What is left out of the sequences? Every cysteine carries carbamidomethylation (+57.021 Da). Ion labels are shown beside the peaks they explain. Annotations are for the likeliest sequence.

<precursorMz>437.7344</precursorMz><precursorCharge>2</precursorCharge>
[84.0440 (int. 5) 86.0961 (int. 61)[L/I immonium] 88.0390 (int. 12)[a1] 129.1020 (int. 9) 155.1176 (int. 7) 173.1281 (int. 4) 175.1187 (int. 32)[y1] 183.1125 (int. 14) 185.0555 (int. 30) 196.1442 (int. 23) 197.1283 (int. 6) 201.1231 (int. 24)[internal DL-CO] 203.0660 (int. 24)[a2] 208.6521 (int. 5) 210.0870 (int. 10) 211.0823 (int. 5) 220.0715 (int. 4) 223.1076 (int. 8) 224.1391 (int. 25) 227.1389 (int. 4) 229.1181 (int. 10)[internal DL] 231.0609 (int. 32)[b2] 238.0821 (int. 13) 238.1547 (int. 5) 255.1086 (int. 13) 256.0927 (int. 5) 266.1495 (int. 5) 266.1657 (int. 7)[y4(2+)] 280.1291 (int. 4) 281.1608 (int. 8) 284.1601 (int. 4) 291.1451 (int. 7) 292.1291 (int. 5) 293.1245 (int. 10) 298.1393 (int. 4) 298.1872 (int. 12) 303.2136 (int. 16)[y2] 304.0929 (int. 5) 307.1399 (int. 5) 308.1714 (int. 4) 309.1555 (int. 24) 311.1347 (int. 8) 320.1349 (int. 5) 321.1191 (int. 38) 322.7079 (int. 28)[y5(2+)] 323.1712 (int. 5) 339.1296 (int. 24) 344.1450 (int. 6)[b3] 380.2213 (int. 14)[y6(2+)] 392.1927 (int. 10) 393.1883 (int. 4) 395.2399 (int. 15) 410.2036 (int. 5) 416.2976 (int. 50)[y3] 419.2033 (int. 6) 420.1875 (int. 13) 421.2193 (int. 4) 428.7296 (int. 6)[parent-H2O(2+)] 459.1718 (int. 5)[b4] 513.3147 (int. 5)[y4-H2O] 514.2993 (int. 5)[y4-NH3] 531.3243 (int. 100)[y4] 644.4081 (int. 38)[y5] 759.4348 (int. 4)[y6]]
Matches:
#1 DDLDLKR [99%]
Modified residues: none | Formula: C36H63N11O14 | Theoretical neutral mass: 873.4556 Da | Mass error: -1.5 ppm | Explained intensity: 53% | Bonds covered: 6 of 6 | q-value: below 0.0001 | Protein match: Lon protease (lon, A0A2M8TTH5) | Location: 332-338 | Order not fixed by the main ion series: none

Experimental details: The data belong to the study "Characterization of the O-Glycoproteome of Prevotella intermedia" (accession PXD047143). The sample was sourced from Prevotella intermedia ATCC 25611 = DSM 20706. Sample details: strain: ATCC 25611. enzyme=trypsin. Acquisition was done on Orbitrap Fusion Lumos.